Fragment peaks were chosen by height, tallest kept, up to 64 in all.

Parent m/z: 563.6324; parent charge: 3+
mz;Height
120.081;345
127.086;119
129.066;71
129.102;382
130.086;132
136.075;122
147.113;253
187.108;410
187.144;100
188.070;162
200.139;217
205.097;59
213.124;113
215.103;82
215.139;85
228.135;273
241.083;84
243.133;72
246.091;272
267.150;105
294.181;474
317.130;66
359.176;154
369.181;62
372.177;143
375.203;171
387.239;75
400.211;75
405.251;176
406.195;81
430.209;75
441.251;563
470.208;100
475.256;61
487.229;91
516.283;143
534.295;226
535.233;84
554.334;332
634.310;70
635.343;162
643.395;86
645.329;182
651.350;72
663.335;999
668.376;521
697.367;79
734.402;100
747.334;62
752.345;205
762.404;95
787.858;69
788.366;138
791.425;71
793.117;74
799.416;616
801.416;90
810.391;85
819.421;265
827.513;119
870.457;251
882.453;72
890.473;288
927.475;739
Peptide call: KYIEEVGAMNIFFK 0.99
Bonds covered: 11 of 13
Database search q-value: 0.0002
Protein: Branched-chain-amino-acid aminotransferase (ilvE, B0M927)
Residues: 228-241
Matched peaks:
663.335 → b(5)
927.475 → y(8)
799.416 → y(6)
441.251 → y(3)
668.376 → y(5)
294.181 → y(2)
129.102 → y(1)-H2O
120.081 → Imm-F
554.334 → y(4)
228.135 → NI internal
246.091 → MN internal
819.421 → b(7)
147.113 → y(1)
870.457 → y(7)
534.295 → b(4)
200.139 → NI-CO internal
645.329 → b(5)-H2O
405.251 → b(3)
375.203 → NIF internal
635.343 → a(5)
359.176 → MNI internal
372.177 → IEE internal
516.283 → b(4)-H2O
130.086 → y(1)-NH3
136.075 → Imm-Y
762.404 → b(6)
801.416 → b(7)-H2O
215.139 → IE-CO internal
406.195 → YIE internal
430.209 → AMNI internal
400.211 → y(6)++
387.239 → b(3)-H2O
243.133 → IE internal
651.350 → y(5)-NH3
791.425 → a(7)
129.066 → GA internal
634.310 → y(11)-NH3++
317.130 → AMN internal

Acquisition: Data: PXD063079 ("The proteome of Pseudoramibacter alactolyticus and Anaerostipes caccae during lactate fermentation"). The study's record names Anaerostipes caccae and Pseudoramibacter alactolyticus. Mid-exponential cell pellets lysed by bead beating in deoxycholate/B-PER, TCA precipitation, reduction/alkylation, trypsin digestion, C18 tip cleanup; label-free nanoLC-MS/MS on Q Exactive, C18, positive mode, Top10 DDA. Recorded for this sample: material: cells; time: mid-exponential phase. The peptides come from proteins digested with trypsin. Instrument used: Q Exactive. Fragmentation used: HCD.